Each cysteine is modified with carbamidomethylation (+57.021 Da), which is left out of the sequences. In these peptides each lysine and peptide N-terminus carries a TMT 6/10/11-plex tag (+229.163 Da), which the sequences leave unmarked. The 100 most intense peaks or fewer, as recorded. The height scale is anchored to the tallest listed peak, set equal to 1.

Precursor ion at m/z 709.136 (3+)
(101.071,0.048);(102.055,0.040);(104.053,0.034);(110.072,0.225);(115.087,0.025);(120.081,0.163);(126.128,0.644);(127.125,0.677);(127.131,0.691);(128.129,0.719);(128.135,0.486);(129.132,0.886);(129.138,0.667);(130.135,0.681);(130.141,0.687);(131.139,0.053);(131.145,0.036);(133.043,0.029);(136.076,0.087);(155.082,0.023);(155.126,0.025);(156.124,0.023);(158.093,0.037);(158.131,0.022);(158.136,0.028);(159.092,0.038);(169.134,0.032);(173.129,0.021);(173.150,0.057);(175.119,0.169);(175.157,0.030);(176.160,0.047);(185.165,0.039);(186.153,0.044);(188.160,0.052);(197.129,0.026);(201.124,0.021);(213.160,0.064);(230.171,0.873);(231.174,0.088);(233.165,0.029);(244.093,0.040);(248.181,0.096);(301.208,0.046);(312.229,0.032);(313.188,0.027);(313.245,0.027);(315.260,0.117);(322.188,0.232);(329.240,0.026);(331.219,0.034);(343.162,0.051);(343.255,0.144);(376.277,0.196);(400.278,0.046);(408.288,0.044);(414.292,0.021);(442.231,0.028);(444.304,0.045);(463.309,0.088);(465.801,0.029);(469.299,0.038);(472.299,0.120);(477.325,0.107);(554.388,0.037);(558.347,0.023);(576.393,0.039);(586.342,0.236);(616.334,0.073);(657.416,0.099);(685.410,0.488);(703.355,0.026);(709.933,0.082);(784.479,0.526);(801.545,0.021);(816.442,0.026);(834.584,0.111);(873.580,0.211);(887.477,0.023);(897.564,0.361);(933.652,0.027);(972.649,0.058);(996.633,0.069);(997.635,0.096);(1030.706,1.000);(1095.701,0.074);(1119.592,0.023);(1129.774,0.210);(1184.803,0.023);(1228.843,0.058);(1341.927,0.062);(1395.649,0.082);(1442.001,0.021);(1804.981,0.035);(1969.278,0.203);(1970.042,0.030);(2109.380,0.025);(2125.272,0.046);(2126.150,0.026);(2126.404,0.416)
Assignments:
376.277 y1
477.325 y2
834.584 y3
933.652 y4
1030.706 y5
1129.774 y6
1228.843 y7
1341.927 y8
343.255 b1
472.299 b2
586.342 b3
685.410 b4
784.479 b5
897.564 b6
996.633 b7
1095.701 b8
315.260 a1
444.304 a2
558.347 a3
657.416 a4
169.134 int(VP-CO)
185.165 int(VL-CO)
197.129 int(VP)
213.160 int(VL)
244.093 int(EN)
312.229 int(VVL)
313.188 int(NVV)
343.162 int(ENV)
442.231 int(ENVV)
554.388 int(PVK)
102.055 imm. E
230.171 whole tag
126.128 reporter ion
127.125 reporter ion
127.131 reporter ion
128.129 reporter ion
128.135 reporter ion
129.132 reporter ion
129.138 reporter ion
130.135 reporter ion
130.141 reporter ion
131.139 reporter ion
131.145 reporter ion
231.174 whole tag isotope
Candidate: IENVVLVVPVKTK - firm, 99%
Modifications: only the fixed ones; Formula: C91[13C]12H180N19[15N]3O24; Calculated mass: 2124.3854 Da; Bond coverage: 12 of 12; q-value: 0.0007; Neutral mass: 2124.386 Da; Residues whose order the peaks leave open: none

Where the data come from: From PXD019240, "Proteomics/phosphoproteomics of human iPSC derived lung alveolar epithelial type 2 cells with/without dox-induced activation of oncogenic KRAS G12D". Taxonomy: Homo sapiens. Conditions of this sample: strain: iPSC line with NKX2-1 GFP and SFTPC tdTomato reporters; material: iPSC-derived alveolar epithelial type 2 cells; genotype: doxycycline-inducible KRAS G12D in AAVS1; extract: whole proteome; tmt mix: doxycycline vs vehicle. Digestion enzyme: trypsin. Acquisition was done on Q Exactive HF-X. Fragment peaks have been charge-reduced to 1+ wherever their charge could be determined.